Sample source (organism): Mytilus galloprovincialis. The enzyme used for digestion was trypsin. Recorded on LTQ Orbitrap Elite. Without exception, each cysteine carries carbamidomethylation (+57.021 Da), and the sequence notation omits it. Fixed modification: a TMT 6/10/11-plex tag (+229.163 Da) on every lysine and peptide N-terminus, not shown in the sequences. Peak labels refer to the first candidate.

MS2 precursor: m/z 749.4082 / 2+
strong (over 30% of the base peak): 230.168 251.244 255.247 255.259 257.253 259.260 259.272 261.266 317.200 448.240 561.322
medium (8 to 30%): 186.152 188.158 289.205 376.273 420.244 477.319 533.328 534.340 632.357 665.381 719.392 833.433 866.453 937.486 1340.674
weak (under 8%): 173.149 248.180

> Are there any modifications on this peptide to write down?
No, none.

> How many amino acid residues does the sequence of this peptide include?
The peptide has 10 residues.

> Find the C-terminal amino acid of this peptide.
The residue is lysine (K).

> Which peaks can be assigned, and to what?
{"y1": 376.27, "y2": 477.32, "y3": 534.34, "y4": 665.38, "y6": 866.45, "y7": 937.49, "b1": 317.20, "b2": 448.24, "b3": 561.32, "b4": 632.36, "b5": 719.39, "b6": 833.43, "a1": 289.21, "a2": 420.24, "a3": 533.33, "intact tag": 230.17}

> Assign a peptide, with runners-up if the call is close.
SMIASNMGTK (confidence 99%)